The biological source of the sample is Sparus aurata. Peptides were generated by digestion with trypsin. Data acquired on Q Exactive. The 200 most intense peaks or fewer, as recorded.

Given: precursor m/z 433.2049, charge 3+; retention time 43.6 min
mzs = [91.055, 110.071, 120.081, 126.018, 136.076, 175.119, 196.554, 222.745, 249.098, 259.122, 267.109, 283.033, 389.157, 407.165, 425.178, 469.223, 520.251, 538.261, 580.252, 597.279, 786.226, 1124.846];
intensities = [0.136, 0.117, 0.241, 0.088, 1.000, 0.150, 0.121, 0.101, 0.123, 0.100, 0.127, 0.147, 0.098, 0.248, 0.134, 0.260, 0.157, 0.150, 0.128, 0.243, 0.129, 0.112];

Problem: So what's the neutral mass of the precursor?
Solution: First m/z − 1.00728, then × 3: 1296.593 Da.

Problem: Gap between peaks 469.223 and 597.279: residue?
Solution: Peak-to-peak difference 128.056; matches glutamine (Q), residue mass 128.059.

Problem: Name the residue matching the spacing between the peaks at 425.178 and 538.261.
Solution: The separation is 113.083, consistent with leucine or isoleucine (L/I) at residue mass 113.084.

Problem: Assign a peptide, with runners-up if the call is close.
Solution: {"EHASIYQMYR": "secure, 99%"}

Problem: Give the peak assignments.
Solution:
110.071 imm H
136.076 imm Y
175.119 y1
249.098 b2-H2O
267.109 b2
407.165 b4-H2O
425.178 b4
469.223 y3
520.251 b5-H2O
538.261 b5
580.252 y4-NH3
597.279 y4